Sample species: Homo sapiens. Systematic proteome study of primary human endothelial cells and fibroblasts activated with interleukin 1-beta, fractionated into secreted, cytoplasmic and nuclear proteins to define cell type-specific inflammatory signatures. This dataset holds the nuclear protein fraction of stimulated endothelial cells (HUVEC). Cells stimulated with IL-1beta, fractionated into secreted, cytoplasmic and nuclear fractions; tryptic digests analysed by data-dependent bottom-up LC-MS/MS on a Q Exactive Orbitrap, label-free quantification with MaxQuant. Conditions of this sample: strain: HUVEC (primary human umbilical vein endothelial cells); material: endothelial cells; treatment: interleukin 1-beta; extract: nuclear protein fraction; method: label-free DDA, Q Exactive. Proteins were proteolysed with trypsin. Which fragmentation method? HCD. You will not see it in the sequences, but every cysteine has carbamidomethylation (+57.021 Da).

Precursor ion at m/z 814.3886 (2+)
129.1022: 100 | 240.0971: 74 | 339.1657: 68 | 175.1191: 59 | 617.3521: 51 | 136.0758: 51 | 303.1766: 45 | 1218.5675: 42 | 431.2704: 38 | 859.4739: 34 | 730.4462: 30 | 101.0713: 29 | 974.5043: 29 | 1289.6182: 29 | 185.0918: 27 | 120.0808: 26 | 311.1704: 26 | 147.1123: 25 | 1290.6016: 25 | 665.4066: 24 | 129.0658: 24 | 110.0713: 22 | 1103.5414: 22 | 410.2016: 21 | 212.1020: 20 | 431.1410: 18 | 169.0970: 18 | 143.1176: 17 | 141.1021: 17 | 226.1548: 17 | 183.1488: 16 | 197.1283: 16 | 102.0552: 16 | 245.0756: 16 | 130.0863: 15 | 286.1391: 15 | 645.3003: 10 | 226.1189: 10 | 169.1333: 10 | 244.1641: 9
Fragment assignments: 101.0713 [immonium Q] | 102.0552 [immonium E] | 175.1191 [y1] | 212.1020 [a2] | 240.0971 [b2] | 245.0756 [internal DE] | 286.1391 [internal VAD] | 303.1766 [y2] | 311.1704 [a3] | 339.1657 [b3] | 410.2016 [b4] | 431.1410 [internal ADED] | 431.2704 [y3] | 617.3521 [y4] | 645.3003 [y10++] | 859.4739 [y6] | 974.5043 [y7] | 1103.5414 [y8] | 1218.5675 [y9] | 1289.6182 [y10]
Proposed peptide: (-17.03)-QQVADEDEIWKQR (confidence 99%)
Molecular formula: C70H106N20O25; Calculated monoisotopic mass: 1626.7638 Da; Error: -0.7 ppm; Intensity explained: 57%; Cleavages seen: 10 of 12; Observed mass: 1626.763 Da; Residues whose order the peaks leave open: Q1-Q2, E8-I9